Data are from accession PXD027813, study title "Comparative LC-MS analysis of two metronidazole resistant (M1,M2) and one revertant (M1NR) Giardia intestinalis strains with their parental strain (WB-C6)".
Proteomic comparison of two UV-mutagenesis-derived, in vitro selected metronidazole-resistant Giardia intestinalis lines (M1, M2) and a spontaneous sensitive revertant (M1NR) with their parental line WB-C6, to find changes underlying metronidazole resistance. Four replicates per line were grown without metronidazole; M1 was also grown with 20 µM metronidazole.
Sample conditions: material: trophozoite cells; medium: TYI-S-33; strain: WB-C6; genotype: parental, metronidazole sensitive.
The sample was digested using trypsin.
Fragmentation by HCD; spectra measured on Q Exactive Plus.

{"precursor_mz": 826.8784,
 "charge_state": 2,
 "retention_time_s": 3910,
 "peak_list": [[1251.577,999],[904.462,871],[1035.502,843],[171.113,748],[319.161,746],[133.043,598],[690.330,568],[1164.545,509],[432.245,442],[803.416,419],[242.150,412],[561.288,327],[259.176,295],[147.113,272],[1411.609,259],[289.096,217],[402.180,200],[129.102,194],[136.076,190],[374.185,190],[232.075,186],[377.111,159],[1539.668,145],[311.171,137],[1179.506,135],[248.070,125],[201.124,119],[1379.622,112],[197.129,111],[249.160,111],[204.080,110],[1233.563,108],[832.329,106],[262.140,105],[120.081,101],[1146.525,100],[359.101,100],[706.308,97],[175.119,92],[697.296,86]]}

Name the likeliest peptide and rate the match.
LGAC(cam)SEMTIEEIGDK (high)

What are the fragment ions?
{"129.102": "y1-18", "133.043": "immonium C(cam)", "147.113": "y1", "171.113": "b2", "204.080": "internal AC(cam)-28", "232.075": "internal AC(cam)", "242.150": "b3", "248.070": "internal C(cam)S", "262.140": "y2", "289.096": "internal GAC(cam)", "319.161": "y3", "359.101": "internal C(cam)SE-18", "374.185": "a4", "377.111": "internal C(cam)SE", "402.180": "b4", "432.245": "y4", "561.288": "y5", "690.330": "y6", "697.296": "y12-18^2", "706.308": "y12^2", "803.416": "y7", "832.329": "b8-18", "904.462": "y8", "1035.502": "y9", "1146.525": "y10-18", "1164.545": "y10", "1233.563": "y11-18", "1251.577": "y11", "1411.609": "y12", "1539.668": "y14"}

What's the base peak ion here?
m/z 1251.577 is due to y11, that is, the last 11 residues (SEMTIEEIGDK), charge 1+.

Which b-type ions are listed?
b2, b3 and b4.